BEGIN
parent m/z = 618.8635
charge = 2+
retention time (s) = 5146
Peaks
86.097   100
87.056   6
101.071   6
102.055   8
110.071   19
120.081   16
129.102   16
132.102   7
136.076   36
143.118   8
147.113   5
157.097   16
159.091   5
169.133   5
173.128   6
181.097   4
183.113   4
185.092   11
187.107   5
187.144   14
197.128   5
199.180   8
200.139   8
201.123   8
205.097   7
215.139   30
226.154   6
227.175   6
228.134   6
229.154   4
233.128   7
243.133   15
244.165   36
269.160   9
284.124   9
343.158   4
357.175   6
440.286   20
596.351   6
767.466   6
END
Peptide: IENLDLVPVPK, near certain, 99%
Mods: none
Calculated monoisotopic mass: 1235.7125 Da
Mass error: -0.1 ppm
Explained intensity: 56%
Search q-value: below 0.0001
Taxon: Danio rerio
Order not shown by the fragments: I1-E2, D5-V7, P8-V9
Fragment annotation:
86.097 → Imm-L/I
87.056 → Imm-N
102.055 → Imm-E
129.102 → y(1)-H2O
147.113 → y(1)
169.133 → int. VP-CO
197.128 → int. VP
200.139 → int. NL-CO
215.139 → a(2)
226.154 → y(2)-H2O
228.134 → int. NL
243.133 → b(2)
244.165 → y(2)
343.158 → int. NLD
357.175 → b(3)
440.286 → y(4)
767.466 → y(7)

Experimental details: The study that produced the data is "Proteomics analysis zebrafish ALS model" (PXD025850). Sample organism: Danio rerio. Conditions of this sample: material: whole larvae; time: 6 days post fertilization. Protease used: trypsin. The experiment used Q Exactive as its mass spectrometer.